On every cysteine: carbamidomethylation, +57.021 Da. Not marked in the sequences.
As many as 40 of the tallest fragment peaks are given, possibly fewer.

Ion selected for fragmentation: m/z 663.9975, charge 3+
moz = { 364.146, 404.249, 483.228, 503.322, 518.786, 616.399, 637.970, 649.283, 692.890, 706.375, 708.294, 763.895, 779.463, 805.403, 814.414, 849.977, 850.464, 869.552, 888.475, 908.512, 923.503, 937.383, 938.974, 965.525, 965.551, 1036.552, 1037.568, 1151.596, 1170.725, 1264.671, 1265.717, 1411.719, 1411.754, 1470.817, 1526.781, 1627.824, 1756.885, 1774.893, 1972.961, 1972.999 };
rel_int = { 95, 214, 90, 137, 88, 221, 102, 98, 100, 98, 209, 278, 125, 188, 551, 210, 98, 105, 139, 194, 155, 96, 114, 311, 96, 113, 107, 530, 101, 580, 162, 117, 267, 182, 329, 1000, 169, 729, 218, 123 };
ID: NTFTDFIDAGEYLVKEK - 0.99
PTMs: none
Calculated mass: 1988.9731 Da
Error: -1.2 ppm
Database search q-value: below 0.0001
Protein: Proline-specific endopeptidase (D1632_13865, A0A3M7LB47)
Species: Chryseobacterium nematophagum
Measured neutral mass: 1988.971 Da
Order not shown by the fragments: N1-T2, K15-K17
Matched peaks: 404.249 -> y3 | 503.322 -> y4 | 518.786 -> y9++ | 616.399 -> y5 | 706.375 -> y12++ | 708.294 -> b6-H2O | 763.895 -> y13++ | 779.463 -> y6 | 805.403 -> y14-H2O++ | 814.414 -> y14++ | 908.512 -> y7 | 937.383 -> b8-NH3 | 965.525 -> y8 | 1036.552 -> y9 | 1151.596 -> y10 | 1264.671 -> y11 | 1411.754 -> y12 | 1526.781 -> y13 | 1627.824 -> y14 | 1756.885 -> y15-H2O | 1774.893 -> y15

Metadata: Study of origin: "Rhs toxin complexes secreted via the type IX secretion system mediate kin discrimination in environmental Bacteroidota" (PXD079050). The sample originates from Chryseobacterium nematophagum. Conditions of this sample: material: culture supernatant (secreted proteins); genotype: wild type; time: overnight culture; extract: TCA precipitation. Protease used: trypsin. Instrument of acquisition: timsTOF HT.